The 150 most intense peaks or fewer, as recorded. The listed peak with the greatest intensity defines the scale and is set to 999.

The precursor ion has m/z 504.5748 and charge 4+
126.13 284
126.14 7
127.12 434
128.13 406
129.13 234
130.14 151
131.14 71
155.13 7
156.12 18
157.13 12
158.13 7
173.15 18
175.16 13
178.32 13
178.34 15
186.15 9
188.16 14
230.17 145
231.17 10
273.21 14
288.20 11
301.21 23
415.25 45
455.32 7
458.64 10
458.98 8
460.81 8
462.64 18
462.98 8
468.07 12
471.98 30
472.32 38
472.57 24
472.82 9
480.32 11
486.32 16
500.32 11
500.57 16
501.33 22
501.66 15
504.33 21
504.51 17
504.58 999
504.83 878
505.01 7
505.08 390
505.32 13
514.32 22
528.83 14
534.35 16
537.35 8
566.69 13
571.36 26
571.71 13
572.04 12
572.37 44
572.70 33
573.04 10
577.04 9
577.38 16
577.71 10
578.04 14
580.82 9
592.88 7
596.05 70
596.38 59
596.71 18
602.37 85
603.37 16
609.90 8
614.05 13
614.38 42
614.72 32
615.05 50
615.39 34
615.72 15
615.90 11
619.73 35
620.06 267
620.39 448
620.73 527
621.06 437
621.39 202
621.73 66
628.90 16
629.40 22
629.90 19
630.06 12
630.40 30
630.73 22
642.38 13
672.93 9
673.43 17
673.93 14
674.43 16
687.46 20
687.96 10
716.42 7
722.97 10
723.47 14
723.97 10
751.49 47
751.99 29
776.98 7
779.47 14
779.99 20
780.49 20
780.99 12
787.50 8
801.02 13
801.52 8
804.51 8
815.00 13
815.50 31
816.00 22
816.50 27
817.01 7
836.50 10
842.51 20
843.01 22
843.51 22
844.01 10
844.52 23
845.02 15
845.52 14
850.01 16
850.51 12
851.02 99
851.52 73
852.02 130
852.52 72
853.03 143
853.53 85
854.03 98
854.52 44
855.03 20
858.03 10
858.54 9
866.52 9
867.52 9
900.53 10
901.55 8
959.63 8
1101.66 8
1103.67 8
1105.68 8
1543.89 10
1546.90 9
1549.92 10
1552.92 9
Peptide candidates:
* (+229.16)-ANVGAGK(+229.16)K(+229.16)PK(+229.16)E: confident, 99%
Chemical formula: C79[13C]16H163N19[15N]4O23 | Theoretical neutral mass: 2014.2710 Da | Share of listed intensity explained: 54% | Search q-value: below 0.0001 | Source protein: Small ribosomal subunit protein eS24 (RPS24, P62847) | Measured neutral mass: 2014.270 Da | Residues the ladder does not order: G6-K7, P9-E11
Marked peaks: tag reporter at 126.13, tag reporter at 127.12, tag reporter at 128.13, tag reporter at 129.13, tag reporter at 130.14, tag reporter at 131.14, whole tag at 230.17, whole tag isotope at 231.17, a1 at 273.21, b1 at 301.21, b2 at 415.25, y6(3+) at 458.64, y6(3+) isotope at 458.98, b8(3+) at 471.98, b8(3+) isotope at 472.32, y4(2+) at 480.32, a3 at 486.32, prec-17(4+) at 500.32, prec-17(4+) isotope at 500.57, y8(3+) at 501.33, y8(3+) isotope at 501.66, prec(4+) at 504.58, prec(4+) isotope at 504.83, prec(4+) 2nd isotope at 505.08, b3 at 514.32, b7(2+) at 528.83, y9(3+) at 534.35, y10(3+) at 572.37, y10(3+) isotope at 572.70, y10(3+) 2nd isotope at 573.04, y3 at 602.37, y3 isotope at 603.37, a5 at 614.38, a5 isotope at 615.39, b5 at 642.38, y6(2+) at 687.46, y6(2+) isotope at 687.96, y7(2+) at 722.97, y7(2+) isotope at 723.47, y8(2+) at 751.49, y8(2+) isotope at 751.99, y9(2+) at 801.02, y9(2+) isotope at 801.52, y10(2+) at 858.03, y10(2+) isotope at 858.54, y4 at 959.63

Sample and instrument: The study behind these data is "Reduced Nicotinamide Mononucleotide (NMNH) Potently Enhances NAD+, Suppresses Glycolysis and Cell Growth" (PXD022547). Sampled organism(s): Homo sapiens. The sample: material: cultured cells. Protease used: trypsin. Run on Orbitrap Fusion Lumos, fragmented with HCD.